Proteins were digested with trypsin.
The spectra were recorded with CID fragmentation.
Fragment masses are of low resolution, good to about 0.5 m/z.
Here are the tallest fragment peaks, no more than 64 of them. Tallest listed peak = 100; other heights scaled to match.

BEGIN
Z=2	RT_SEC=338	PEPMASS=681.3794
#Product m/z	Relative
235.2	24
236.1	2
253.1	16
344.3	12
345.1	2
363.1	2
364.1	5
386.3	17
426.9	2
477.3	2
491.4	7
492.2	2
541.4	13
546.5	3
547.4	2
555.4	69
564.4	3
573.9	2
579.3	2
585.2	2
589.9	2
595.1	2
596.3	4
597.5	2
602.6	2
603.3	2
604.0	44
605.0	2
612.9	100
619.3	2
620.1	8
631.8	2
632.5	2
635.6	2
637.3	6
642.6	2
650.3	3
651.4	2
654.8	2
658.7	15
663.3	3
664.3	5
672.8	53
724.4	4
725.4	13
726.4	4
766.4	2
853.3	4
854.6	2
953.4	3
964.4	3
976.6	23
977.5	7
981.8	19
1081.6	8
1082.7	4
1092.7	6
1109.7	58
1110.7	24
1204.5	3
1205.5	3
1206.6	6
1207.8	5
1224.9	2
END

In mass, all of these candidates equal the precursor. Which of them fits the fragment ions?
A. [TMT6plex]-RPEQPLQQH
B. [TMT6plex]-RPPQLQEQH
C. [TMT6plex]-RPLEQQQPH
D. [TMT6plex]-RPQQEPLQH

Option C.

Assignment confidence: firm
Assignments:
235.2  y2-H2O
253.1  y2
364.1  y3-NH3
386.3  b1
555.4  b7++
579.3  b3-NH3
604.0  b8++
637.3  y5
672.8  precursor-H2O++
725.4  b4
726.4  b4 M+1
766.4  y6
976.6  y8
977.5  y8 M+1
1081.6  a7
1092.7  b7-NH3
1109.7  b7
1110.7  b7 M+1
1206.6  b8
1207.8  b8 M+1